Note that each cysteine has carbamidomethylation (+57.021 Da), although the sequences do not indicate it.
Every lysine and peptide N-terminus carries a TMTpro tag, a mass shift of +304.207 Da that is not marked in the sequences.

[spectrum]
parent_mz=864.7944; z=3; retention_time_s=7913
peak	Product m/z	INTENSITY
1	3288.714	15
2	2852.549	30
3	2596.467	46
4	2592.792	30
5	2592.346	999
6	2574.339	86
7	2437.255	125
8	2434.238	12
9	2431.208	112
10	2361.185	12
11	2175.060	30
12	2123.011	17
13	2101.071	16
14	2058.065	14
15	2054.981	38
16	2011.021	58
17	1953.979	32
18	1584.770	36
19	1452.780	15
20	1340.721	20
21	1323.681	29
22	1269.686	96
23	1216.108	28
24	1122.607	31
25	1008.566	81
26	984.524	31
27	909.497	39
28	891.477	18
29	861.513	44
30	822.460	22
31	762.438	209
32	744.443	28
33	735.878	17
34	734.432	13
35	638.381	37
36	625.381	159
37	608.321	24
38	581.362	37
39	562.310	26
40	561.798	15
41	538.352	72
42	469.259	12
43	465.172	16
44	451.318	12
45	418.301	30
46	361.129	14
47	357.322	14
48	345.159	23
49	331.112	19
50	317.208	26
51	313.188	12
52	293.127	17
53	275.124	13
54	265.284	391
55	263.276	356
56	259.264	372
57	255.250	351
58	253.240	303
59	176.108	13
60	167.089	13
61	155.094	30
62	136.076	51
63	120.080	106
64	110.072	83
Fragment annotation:
* 2592.346 = precursor
* 762.438 = y4
* 625.381 = y3
* 120.080 = immonium F
* 1269.686 = b9
* 110.072 = immonium H
* 1008.566 = b7
* 538.352 = y2
* 136.076 = immonium Y
* 861.513 = y5
* 909.497 = b6
* 2054.981 = b16
* 581.362 = b2
* 638.381 = b3
* 1584.770 = b12
* 1122.607 = b8
* 418.301 = b1
* 2175.060 = y17
* 1323.681 = y9
* 744.443 = y4-H2O
* 562.310 = y7(2+)
* 822.460 = b5
* 1340.721 = b10
* 891.477 = b6-H2O
* 735.878 = y10(2+)
* 451.318 = y1
Candidates:
1. LYGPSSVNFAEDFVHSSK - 99%
Mods: only the fixed ones | Formula: C106[13C]14H180N24[15N]4O35 | Calculated monoisotopic mass: 2591.3517 Da | Precursor mass error: +3.7 ppm | Explained intensity: 46% | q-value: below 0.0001 | Precursor neutral mass: 2591.361 Da | Order not fixed by the main ion series: P4-S5

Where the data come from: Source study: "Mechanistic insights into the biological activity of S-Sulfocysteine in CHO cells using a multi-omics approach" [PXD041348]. The biological material was derived from Cricetulus griseus. Sample conditions: run type: fraction series; strain: CHO-K1 GS; material: cells; extract: tryptic peptides, high pH reversed-phase fraction; fraction: fraction 4. Digestion protease: trypsin. The peptides were measured on timsTOF Pro.